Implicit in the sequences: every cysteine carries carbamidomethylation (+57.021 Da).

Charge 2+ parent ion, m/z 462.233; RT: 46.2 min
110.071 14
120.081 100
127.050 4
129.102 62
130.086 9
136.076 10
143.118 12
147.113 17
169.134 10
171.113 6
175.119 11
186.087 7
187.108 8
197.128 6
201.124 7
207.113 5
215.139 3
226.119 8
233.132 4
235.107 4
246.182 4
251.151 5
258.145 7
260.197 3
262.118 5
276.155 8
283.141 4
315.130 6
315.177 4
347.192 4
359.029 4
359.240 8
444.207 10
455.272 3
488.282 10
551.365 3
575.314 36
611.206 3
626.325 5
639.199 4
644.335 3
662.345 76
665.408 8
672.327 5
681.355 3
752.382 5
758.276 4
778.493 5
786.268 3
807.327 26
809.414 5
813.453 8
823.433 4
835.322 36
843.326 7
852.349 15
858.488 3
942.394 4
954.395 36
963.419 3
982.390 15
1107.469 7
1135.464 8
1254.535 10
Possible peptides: {"GGFSSEALR": "99%"}
Modifications: none
Elemental formula: C39H62N12O14
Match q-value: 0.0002
Measured neutral mass: 922.451 Da
Termini: one end was not made by the enzyme
Residues whose order the peaks leave open: A7-L8
Peak identities: [(120.081, "Imm-F"), (175.119, "y1"), (262.118, "b3"), (359.240, "y3"), (488.282, "y4"), (575.314, "y5"), (644.335, "y6-18"), (662.345, "y6"), (809.414, "y7")]

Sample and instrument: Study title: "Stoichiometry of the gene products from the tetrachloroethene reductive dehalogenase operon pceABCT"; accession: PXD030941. Digestion was done with trypsin. The mass spectrometer used for acquisition was Orbitrap Exploris 480.